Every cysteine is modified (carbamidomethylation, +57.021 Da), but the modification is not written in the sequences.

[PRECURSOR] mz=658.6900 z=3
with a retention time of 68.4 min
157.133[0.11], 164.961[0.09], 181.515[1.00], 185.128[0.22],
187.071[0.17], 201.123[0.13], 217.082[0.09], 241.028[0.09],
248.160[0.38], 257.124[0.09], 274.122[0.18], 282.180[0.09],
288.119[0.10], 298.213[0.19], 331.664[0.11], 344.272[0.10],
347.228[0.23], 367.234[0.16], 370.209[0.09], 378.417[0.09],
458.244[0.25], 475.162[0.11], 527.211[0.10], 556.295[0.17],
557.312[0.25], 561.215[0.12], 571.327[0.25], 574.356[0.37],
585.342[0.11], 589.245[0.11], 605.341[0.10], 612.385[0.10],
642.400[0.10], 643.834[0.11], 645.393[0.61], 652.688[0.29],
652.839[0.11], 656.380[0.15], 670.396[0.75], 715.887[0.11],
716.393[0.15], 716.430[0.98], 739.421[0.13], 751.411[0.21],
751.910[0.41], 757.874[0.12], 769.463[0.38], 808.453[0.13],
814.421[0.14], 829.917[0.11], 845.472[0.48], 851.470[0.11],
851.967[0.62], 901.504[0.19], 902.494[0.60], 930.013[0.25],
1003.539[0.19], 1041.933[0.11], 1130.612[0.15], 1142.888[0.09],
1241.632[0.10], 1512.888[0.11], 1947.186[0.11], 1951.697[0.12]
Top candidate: LALCLVVSDTGEAANIVTK (0.99)
Modifications: only the fixed ones
Monoisotopic mass: 1973.0503 Da
Error: -1.1 ppm
Intensity explained: 54%
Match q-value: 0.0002
Protein's organism: Chlamydomonas reinhardtii
Order not shown by the fragments: L1-A2, S8-D9, N15-I16, T18-K19
Explained peaks: a2+ (157.133), b2+ (185.128), int. GE (187.071), int. VT (201.123), int. DT (217.082), y2+ (248.160), int. AAN (257.124), int. LC (274.122), int. TGE (288.119), b3+ (298.213), y3+ (347.228), int. AANI (370.209), b4+ (458.244), b5+ (571.327), y5+ (574.356), a6+ (642.400), y13-H2O++ (643.834), y6+ (645.393), parent-H2O+++ (652.688), y13++ (652.839), b6+ (670.396), y7+ (716.430), b7+ (769.463), y16-H2O++ (829.917), y8+ (845.472), y9+ (902.494), y10+ (1003.539)

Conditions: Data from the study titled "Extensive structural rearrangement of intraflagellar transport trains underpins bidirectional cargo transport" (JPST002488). The sample under study is from Chlamydomonas reinhardtii. The proteins underwent trypsin digestion. Data acquired on Orbitrap Eclipse.